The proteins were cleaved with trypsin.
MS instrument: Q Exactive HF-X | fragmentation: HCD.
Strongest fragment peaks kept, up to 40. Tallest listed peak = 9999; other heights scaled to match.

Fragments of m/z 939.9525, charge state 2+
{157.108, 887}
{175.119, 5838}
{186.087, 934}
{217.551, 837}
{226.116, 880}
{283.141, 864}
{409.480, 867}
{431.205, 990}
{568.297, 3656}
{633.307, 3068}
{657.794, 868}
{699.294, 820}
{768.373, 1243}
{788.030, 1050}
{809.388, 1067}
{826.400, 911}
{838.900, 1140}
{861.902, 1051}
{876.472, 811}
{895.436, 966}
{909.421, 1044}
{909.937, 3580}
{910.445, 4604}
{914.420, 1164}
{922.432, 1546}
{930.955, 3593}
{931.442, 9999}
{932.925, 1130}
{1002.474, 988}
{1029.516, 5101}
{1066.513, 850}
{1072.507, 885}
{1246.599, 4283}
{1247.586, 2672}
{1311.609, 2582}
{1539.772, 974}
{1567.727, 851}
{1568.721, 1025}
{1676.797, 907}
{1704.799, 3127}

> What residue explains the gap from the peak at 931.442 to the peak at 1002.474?
They sit 71.032 apart, and that matches alanine (A) (residue mass 71.037).

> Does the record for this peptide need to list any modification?
Modifications to report: none.

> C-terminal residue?
It is arginine (R).

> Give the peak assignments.
y1 +R: 175.119
y5: 568.297
y7 +AE: 768.373
y8 +Y: 931.442
y9 +A: 1002.474
y11 +PF: 1246.599
b2 +AN: 186.087
b6: 633.307
b12: 1311.609
b15 +GQA: 1567.727
b16 +H: 1704.799
y1-H2O: 157.108
y8-NH3: 914.420
y15-NH3: 1676.797
y15-NH3(2+): 838.900
y16-H2O(2+): 895.436
p-H2O(2+): 930.955
b15 iso1: 1568.721

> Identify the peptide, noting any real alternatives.
ANFGSRPFAYAEGQAHR, 99%

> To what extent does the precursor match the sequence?
Calculation gives m/z 939.9533, hence an error of -0.9 ppm.

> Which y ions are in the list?
y1, y5, y7, y8, y9 and y11.

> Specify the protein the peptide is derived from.
HECT domain E3 ubiquitin protein ligase 4 (Hectd4, E9Q2E4), residues 2550 to 2566.

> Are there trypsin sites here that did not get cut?
There are none.